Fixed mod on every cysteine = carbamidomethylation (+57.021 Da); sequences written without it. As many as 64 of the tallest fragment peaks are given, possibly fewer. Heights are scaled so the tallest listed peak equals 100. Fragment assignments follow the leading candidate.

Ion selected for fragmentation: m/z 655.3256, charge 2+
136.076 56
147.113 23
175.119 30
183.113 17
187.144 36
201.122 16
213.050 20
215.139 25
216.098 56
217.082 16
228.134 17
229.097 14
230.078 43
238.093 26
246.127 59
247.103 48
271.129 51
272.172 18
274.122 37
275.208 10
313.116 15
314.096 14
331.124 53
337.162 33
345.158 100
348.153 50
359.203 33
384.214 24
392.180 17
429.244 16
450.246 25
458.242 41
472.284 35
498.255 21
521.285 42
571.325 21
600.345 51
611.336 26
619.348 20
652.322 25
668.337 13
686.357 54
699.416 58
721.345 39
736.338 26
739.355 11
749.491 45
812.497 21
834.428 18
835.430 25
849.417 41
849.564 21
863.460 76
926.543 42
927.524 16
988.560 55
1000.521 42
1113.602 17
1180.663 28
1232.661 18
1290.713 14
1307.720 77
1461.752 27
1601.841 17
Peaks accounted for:
136.076  Imm-Y
230.078  y2-NH3+
246.127  a2+
247.103  y2+
274.122  b2+
331.124  y3-NH3+
345.158  b3+
348.153  y3+
392.180  LDY internal
458.242  b4+
571.325  b5+
668.337  b6-H2O+
686.357  b6+
849.417  b7+
Potential peptides:
#1 CLALLDYLTNN - 0.99
Modifications: only the fixed ones
Formula: C57H92N14O19S
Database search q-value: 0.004
Source protein: Vitellogenin (NEMVEDRAFT_v1g205229, A7S177)
Protein positions: 48-58
Taxon: Nematostella vectensis
Measured neutral mass: 1308.637 Da
Specificity: one end was not made by the enzyme

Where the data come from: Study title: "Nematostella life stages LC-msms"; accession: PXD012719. This one is from Nematostella vectensis. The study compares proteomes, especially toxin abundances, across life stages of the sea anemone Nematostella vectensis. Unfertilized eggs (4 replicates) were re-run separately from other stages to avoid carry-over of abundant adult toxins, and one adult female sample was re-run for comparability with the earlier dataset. Proteolytic enzyme: trypsin. Spectra from Q Exactive. Processing: isotope clusters collapsed and converted to charge 1; other peaks left as measured.